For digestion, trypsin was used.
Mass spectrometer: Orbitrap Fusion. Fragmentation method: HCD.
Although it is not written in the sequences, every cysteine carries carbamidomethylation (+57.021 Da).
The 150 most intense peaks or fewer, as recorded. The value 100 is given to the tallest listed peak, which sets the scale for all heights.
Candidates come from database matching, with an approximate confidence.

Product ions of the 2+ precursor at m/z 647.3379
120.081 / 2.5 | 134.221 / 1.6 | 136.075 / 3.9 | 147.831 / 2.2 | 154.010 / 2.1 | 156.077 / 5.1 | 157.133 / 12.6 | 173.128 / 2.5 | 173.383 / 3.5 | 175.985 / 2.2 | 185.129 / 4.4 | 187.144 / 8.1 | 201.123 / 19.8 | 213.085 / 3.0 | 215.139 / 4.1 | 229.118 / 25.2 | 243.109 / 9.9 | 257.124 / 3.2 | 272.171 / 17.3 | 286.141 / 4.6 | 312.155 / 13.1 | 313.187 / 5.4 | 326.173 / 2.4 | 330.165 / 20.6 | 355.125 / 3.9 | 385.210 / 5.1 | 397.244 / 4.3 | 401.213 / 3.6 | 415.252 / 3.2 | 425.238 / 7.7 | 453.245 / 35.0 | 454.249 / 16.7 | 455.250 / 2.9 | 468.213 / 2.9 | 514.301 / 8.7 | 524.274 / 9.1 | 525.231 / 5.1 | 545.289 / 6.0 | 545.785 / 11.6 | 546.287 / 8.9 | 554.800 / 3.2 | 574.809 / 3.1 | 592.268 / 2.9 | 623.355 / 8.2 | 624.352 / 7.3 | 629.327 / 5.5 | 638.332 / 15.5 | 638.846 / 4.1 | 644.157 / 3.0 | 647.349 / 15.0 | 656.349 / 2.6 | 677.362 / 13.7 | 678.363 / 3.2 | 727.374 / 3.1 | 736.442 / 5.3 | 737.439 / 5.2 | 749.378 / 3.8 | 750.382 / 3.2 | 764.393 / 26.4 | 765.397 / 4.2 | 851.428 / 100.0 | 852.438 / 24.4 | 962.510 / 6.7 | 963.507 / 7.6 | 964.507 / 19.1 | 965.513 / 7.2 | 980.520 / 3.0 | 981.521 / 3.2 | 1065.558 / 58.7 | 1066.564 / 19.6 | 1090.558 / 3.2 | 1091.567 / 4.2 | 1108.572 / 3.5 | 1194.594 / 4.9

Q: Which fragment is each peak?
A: 272.17 y2, 401.21 y3, 514.30 y4, 677.36 y5, 764.39 y6, 851.43 y7, 964.51 y8, 1065.56 y9, 1194.59 y10, 229.12 b2, 330.17 b3, 524.27 y9-H2O^2, 312.16 b3-H2O, 425.24 b4-H2O, 201.12 a2, 638.33 prec-H2O^2, 187.14 TI-CO internal, 215.14 TI internal, 136.08 imm. Y, 678.36 y5 iso1, 765.40 y6 iso1, 852.44 y7 iso1, 965.51 y8 iso1, 1066.56 y9 iso1

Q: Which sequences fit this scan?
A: VETISSYLEPR (0.99)